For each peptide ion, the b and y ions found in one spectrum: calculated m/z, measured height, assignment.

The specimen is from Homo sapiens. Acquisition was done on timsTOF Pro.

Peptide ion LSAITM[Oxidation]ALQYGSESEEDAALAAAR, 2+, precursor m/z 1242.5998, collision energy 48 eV
Mz 246.1561 Int 100 [y2],
Mz 317.1932 Int 33 [y3],
Mz 385.2445 Int 38 [b4],
Mz 388.2303 Int 33 [y4],
Mz 501.3144 Int 42 [y5],
Mz 572.3515 Int 44 [y6],
Mz 633.3276 Int 19 [b6],
Mz 643.3886 Int 52 [y7],
Mz 704.3647 Int 46 [b7],
Mz 758.4155 Int 31 [y8],
Mz 817.4488 Int 25 [b8],
Mz 887.4581 Int 31 [y9],
Mz 945.5074 Int 12 [b9],
Mz 1016.5007 Int 11 [y10],
Mz 1103.5327 Int 33 [y11],
Mz 1108.5707 Int 30 [b10],
Mz 1165.5922 Int 33 [b11],
Mz 1232.5753 Int 27 [y12],
Mz 1319.6074 Int 15 [y13],
Mz 1376.6288 Int 32 [y14],
Mz 1381.6667 Int 27 [b13],
Mz 1468.6989 Int 7 [b14],
Mz 1539.6921 Int 15 [y15],
Mz 1597.7415 Int 13 [b15],
Mz 1667.7507 Int 15 [y16]

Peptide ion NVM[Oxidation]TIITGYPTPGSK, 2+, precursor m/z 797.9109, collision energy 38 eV
Mz 291.1663 Int 28 [y3],
Mz 361.1540 Int 44 [b3],
Mz 388.2191 Int 100 [y4],
Mz 462.2017 Int 42 [b4],
Mz 489.2668 Int 22 [y5],
Mz 575.2858 Int 48 [b5],
Mz 586.3195 Int 66 [y6],
Mz 688.3698 Int 15 [b6],
Mz 749.3828 Int 14 [y7],
Mz 789.4175 Int 27 [b7],
Mz 806.4043 Int 31 [y8],
Mz 907.4520 Int 49 [y9],
Mz 1009.5023 Int 5 [b9],
Mz 1020.5360 Int 72 [y10],
Mz 1133.6201 Int 42 [y11],
Mz 1207.6028 Int 11 [b11],
Mz 1234.6677 Int 17 [y12],
Mz 1381.7031 Int 21 [y13]

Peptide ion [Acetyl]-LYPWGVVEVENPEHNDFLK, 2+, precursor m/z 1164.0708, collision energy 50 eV
Mz 260.1969 Int 93 [y2],
Mz 319.1652 Int 90 [b2],
Mz 407.2653 Int 92 [y3],
Mz 416.2180 Int 17 [b3],
Mz 636.3351 Int 100 [y5],
Mz 659.3188 Int 38 [b5],
Mz 758.3872 Int 72 [b6],
Mz 773.3940 Int 86 [y6],
Mz 857.4556 Int 76 [b7],
Mz 986.4982 Int 63 [b8],
Mz 999.4894 Int 15 [y8],
Mz 1085.5667 Int 14 [b9],
Mz 1113.5323 Int 17 [y9],
Mz 1214.6093 Int 99 [b10],
Mz 1242.5750 Int 63 [y10],
Mz 1341.6433 Int 31 [y11],
Mz 1470.6859 Int 15 [y12]

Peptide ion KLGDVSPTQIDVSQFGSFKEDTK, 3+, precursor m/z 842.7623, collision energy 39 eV
Mz 248.1605 Int 39 [y2],
Mz 363.1874 Int 43 [y3],
Mz 414.2347 Int 32 [b4],
Mz 456.2271 Int 43 [y8^2],
Mz 463.7507 Int 100 [b9^2],
Mz 492.2300 Int 16 [y4],
Mz 513.3031 Int 21 [b5],
Mz 520.2928 Int 41 [b10^2],
Mz 529.7613 Int 23 [y9^2],
Mz 577.8062 Int 79 [b11^2],
Mz 593.7906 Int 48 [y10^2],
Mz 600.3351 Int 68 [b6],
Mz 620.3250 Int 29 [y5],
Mz 627.3405 Int 32 [b12^2],
Mz 637.3066 Int 42 [y11^2],
Mz 670.8564 Int 49 [b13^2],
Mz 686.8408 Int 16 [y12^2],
Mz 697.3879 Int 24 [b7],
Mz 734.8857 Int 39 [b14^2],
Mz 744.3542 Int 33 [y13^2],
Mz 767.3934 Int 28 [y6],
Mz 798.4356 Int 26 [b8],
Mz 800.8963 Int 31 [y14^2],
Mz 808.4199 Int 23 [b15^2],
Mz 854.4254 Int 26 [y7],
Mz 864.9256 Int 31 [y15^2],
Mz 911.4469 Int 46 [y8],
Mz 926.4942 Int 29 [b9],
Mz 963.9758 Int 43 [y17^2],
Mz 1007.4918 Int 22 [y18^2],
Mz 1039.5782 Int 46 [b10],
Mz 1057.0260 Int 13 [y19^2],
Mz 1058.5153 Int 29 [y9],
Mz 1082.5497 Int 43 [b20^2],
Mz 1114.5396 Int 34 [y20^2],
Mz 1140.0631 Int 39 [b21^2],
Mz 1143.0503 Int 31 [y21^2],
Mz 1154.6052 Int 42 [b11],
Mz 1186.5739 Int 48 [y10],
Mz 1199.5923 Int 31 [y22^2],
Mz 1253.6736 Int 29 [b12],
Mz 1273.6060 Int 12 [y11],
Mz 1340.7056 Int 13 [b13],
Mz 1372.6743 Int 14 [y12]

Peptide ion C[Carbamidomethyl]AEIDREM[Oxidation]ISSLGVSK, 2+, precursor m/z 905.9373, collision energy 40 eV
Mz 361.1176 Int 100 [b3],
Mz 390.2347 Int 14 [y4],
Mz 503.3188 Int 39 [y5],
Mz 677.3828 Int 44 [y7],
Mz 937.5023 Int 14 [y9]

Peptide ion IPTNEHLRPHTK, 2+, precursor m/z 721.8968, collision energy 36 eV
Mz 248.1605 Int 90 [y2],
Mz 482.2722 Int 100 [y4],
Mz 555.2773 Int 34 [b5],
Mz 692.3362 Int 66 [b6],
Mz 751.4573 Int 72 [y6],
Mz 888.5162 Int 54 [y7],
Mz 961.5214 Int 45 [b8],
Mz 1131.6018 Int 38 [y9]

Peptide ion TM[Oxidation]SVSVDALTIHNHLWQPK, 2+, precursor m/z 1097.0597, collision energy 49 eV
Mz 372.2242 Int 92 [y3],
Mz 522.2228 Int 82 [b5],
Mz 558.3035 Int 82 [y4],
Mz 671.3875 Int 88 [y5],
Mz 736.3182 Int 67 [b7],
Mz 807.3553 Int 96 [b8],
Mz 808.4464 Int 75 [y6],
Mz 920.4393 Int 100 [b9],
Mz 922.4894 Int 20 [y7],
Mz 1059.5482 Int 63 [y8],
Mz 1271.6300 Int 22 [b12],
Mz 1273.6801 Int 49 [y10],
Mz 1386.7640 Int 45 [y11],
Mz 1457.8011 Int 45 [y12]

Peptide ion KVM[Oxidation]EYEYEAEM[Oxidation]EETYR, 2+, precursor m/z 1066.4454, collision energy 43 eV
Mz 338.1823 Int 76 [y2],
Mz 375.2061 Int 100 [b3],
Mz 504.2487 Int 100 [b4],
Mz 697.3151 Int 90 [y5],
Mz 1173.4729 Int 47 [y9]

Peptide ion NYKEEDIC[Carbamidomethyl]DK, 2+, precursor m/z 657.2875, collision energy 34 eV
Mz 262.1397 Int 97 [y2],
Mz 278.1135 Int 89 [b2],
Mz 422.1704 Int 61 [y3],
Mz 535.2511 Int 58 [b4],
Mz 535.2545 Int 74 [y4],
Mz 650.2814 Int 78 [y5],
Mz 664.2937 Int 100 [b5],
Mz 779.3206 Int 95 [b6],
Mz 779.3240 Int 71 [y6],
Mz 908.3666 Int 58 [y7]

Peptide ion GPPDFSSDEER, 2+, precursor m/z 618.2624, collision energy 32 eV
Mz 433.2041 Int 100 [y3],
Mz 514.2296 Int 55 [b5],
Mz 601.2617 Int 53 [b6],
Mz 635.2631 Int 86 [y5],
Mz 722.2952 Int 37 [y6],
Mz 869.3635 Int 53 [y7],
Mz 984.3905 Int 28 [y8],
Mz 1081.4432 Int 25 [y9]

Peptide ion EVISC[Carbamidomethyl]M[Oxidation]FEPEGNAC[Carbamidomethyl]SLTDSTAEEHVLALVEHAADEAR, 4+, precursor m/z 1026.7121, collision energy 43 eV
Mz 229.1183 Int 59 [b2],
Mz 342.2024 Int 91 [b3],
Mz 375.1987 Int 49 [y3],
Mz 429.2344 Int 36 [b4],
Mz 499.2385 Int 64 [y9^2],
Mz 589.2650 Int 83 [b5],
Mz 632.2998 Int 67 [y6],
Mz 647.8411 Int 64 [y12^2],
Mz 736.3004 Int 71 [b6],
Mz 765.9048 Int 72 [y14^2],
Mz 769.3588 Int 71 [y7],
Mz 883.3688 Int 77 [b7],
Mz 894.9474 Int 78 [y16^2],
Mz 898.4013 Int 69 [y8],
Mz 930.4659 Int 100 [y17^2],
Mz 980.9898 Int 69 [y18^2],
Mz 997.4697 Int 58 [y9],
Mz 1012.4114 Int 60 [b8],
Mz 1024.5059 Int 77 [y19^2],
Mz 1082.0193 Int 58 [y20^2],
Mz 1132.5431 Int 96 [y21^2],
Mz 1181.5909 Int 50 [y11],
Mz 1232.6012 Int 60 [y23^2],
Mz 1312.6165 Int 55 [y24^2],
Mz 1530.8024 Int 33 [y14]

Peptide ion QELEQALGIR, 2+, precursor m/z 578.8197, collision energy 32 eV
Mz 258.1085 Int 37 [b2],
Mz 288.2030 Int 13 [y2],
Mz 345.2245 Int 46 [y3],
Mz 371.1925 Int 27 [b3],
Mz 458.3085 Int 28 [y4],
Mz 500.2351 Int 24 [b4],
Mz 529.3456 Int 50 [y5],
Mz 628.2937 Int 32 [b5],
Mz 657.4042 Int 100 [y6],
Mz 786.4468 Int 32 [y7],
Mz 899.5309 Int 43 [y8],
Mz 1028.5735 Int 26 [y9]